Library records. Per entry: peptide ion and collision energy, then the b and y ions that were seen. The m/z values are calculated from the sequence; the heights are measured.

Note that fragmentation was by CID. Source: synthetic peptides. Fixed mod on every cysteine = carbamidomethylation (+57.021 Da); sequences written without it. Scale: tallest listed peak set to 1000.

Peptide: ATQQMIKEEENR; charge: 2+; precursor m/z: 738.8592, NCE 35
804.385 : 1000 [y6]
917.469 : 744 [y7]
676.290 : 712 [y5]
1048.509 : 509 [y8]
547.247 : 388 [y4]
289.162 : 309 [y2]
703.341 : 255 [y11^2]
652.817 : 251 [y10^2]
560.250 : 240 [b5]
1176.568 : 220 [y9]
1188.557 : 211 [b10]
673.334 : 194 [b6]
418.204 : 174 [y3]
930.471 : 150 [b8]
1059.514 : 123 [b9]
588.788 : 92 [y9^2]
429.209 : 75 [b4]
1302.599 : 41 [b11]
1304.626 : 34 [y10]
524.758 : 34 [y8^2]
301.151 : 25 [b3]
530.261 : 20 [b9^2]
401.218 : 19 [b7^2]
801.429 : 12 [b7]
402.696 : 10 [y6^2]
459.238 : 5 [y7^2]
651.803 : 5 [b11^2]
1405.674 : 2 [y11]

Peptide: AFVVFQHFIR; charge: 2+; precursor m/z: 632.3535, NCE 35
847.457 : 1000 [y6]
523.301 : 694 [y8^2]
946.526 : 518 [y7]
473.767 : 468 [y7^2]
572.330 : 449 [y4]
700.389 : 424 [y5]
318.181 : 334 [b3]
219.113 : 227 [b2]
435.271 : 210 [y3]
1045.594 : 151 [y8]
424.232 : 145 [y6^2]
1089.588 : 120 [b9]
596.835 : 119 [y9^2]
829.436 : 115 [b7]
417.250 : 113 [b4]
564.318 : 96 [b5]
976.504 : 92 [b8]
288.203 : 81 [y2]
545.298 : 43 [b9^2]
692.377 : 37 [b6]
350.698 : 12 [y5^2]
415.221 : 8 [b7^2]
1192.663 : 1 [y9]

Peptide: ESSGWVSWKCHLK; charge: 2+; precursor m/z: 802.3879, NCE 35
958.493 : 1000 [y7]
729.335 : 584 [b12^2]
1057.561 : 481 [y8]
685.381 : 354 [y5]
529.284 : 348 [y8^2]
557.286 : 340 [y4]
871.461 : 243 [y6]
737.867 : 235 [y12^2]
672.793 : 194 [b11^2]
694.351 : 191 [y11^2]
650.835 : 141 [y10^2]
1344.579 : 109 [b11]
547.215 : 102 [b5]
397.256 : 81 [y3]
919.394 : 77 [b8]
646.283 : 75 [b6]
1243.641 : 74 [y9]
622.324 : 63 [y9^2]
1047.489 : 52 [b9]
524.248 : 50 [b9^2]
1300.662 : 42 [y10]
604.264 : 41 [b10^2]
260.197 : 40 [y2]
479.750 : 36 [y7^2]
1207.520 : 31 [b10]
1457.663 : 31 [b12]
361.135 : 30 [b4]
1474.726 : 15 [y12]
304.114 : 5 [b3]
1387.694 : 4 [y11]

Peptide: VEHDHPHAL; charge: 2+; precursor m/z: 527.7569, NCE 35
413.701 : 1000 [y7^2]
462.210 : 583 [b8^2]
426.691 : 490 [b7^2]
618.263 : 468 [b5]
437.251 : 466 [y4]
481.204 : 300 [b4]
574.310 : 158 [y5]
689.337 : 138 [y6]
826.395 : 135 [y7]
478.223 : 117 [y8^2]
340.198 : 114 [y3]
366.177 : 87 [b3]
852.375 : 87 [b7]
229.118 : 37 [b2]
203.139 : 35 [y2]
715.316 : 24 [b6]
955.438 : 5 [y8]
923.412 : 3 [b8]
219.129 : 3 [y4^2]
345.172 : 1 [y6^2]

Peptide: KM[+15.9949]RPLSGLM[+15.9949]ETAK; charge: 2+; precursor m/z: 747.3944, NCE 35
683.347 : 1000 [y12^2]
729.408 : 847 [b6]
674.342 : 186 [b12^2]
642.376 : 128 [b5]
1062.550 : 58 [y10]
1218.651 : 51 [y11]
708.360 : 47 [y6]
1175.591 : 45 [b10]
319.198 : 34 [y3]
432.239 : 32 [b3]
1347.676 : 26 [b12]
638.823 : 25 [b11^2]
899.513 : 25 [b8]
529.292 : 23 [b4]
276.138 : 22 [b2]
448.240 : 21 [y4]
588.299 : 21 [b10^2]
1276.639 : 21 [b11]
1365.687 : 18 [y12]
595.276 : 15 [y5]
852.413 : 15 [y8]
1046.549 : 14 [b9]
786.429 : 14 [b7]
450.260 : 14 [b8^2]
765.381 : 14 [y7]
965.497 : 12 [y9]
483.252 : 8 [y9^2]
393.718 : 6 [b7^2]
218.150 : 6 [y2]
365.207 : 3 [b6^2]
383.194 : 3 [y7^2]

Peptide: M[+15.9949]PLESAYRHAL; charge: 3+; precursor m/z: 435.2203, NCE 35
578.809 : 1000 [y10^2]
473.741 : 764 [y8^2]
409.219 : 528 [y7^2]
530.283 : 472 [y9^2]
586.779 : 405 [b10^2]
551.261 : 295 [b9^2]
203.139 : 115 [y2]
365.703 : 86 [y6^2]
358.180 : 77 [b3]
245.095 : 73 [b2]
330.185 : 66 [y5^2]
496.299 : 65 [y4]
659.362 : 65 [y5]
340.198 : 53 [y3]
487.222 : 52 [b4]
132.102 : 44 [y1]
817.432 : 34 [y7]
482.731 : 24 [b8^2]
574.254 : 21 [b5]
645.291 : 18 [b6]
248.653 : 11 [y4^2]
964.456 : 11 [b8]
946.474 : 11 [y8]
730.399 : 11 [y6]
808.355 : 2 [b7]
1059.558 : 1 [y9]

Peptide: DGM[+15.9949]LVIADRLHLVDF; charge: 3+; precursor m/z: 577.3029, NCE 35
705.909 : 1000 [y12^2]
649.367 : 695 [y11^2]
782.911 : 431 [b14^2]
599.833 : 271 [y10^2]
494.250 : 260 [b9^2]
725.398 : 253 [b13^2]
779.427 : 183 [y13^2]
532.244 : 181 [b5]
716.365 : 149 [b7]
543.291 : 124 [y9^2]
320.091 : 122 [b3]
493.266 : 83 [y4]
281.113 : 82 [y2]
675.864 : 76 [b12^2]
987.493 : 53 [b9]
507.772 : 50 [y8^2]
433.175 : 42 [b4]
619.322 : 42 [b11^2]
450.259 : 37 [y7^2]
166.086 : 33 [y1]
645.328 : 31 [b6]
380.182 : 19 [y3]
831.392 : 17 [b8]
743.409 : 17 [y6]
630.325 : 15 [y5]
372.208 : 8 [y6^2]
173.056 : 6 [b2]
899.510 : 4 [y7]
1085.574 : 3 [y9]
1014.537 : 2 [y8]
1100.577 : 1 [b10]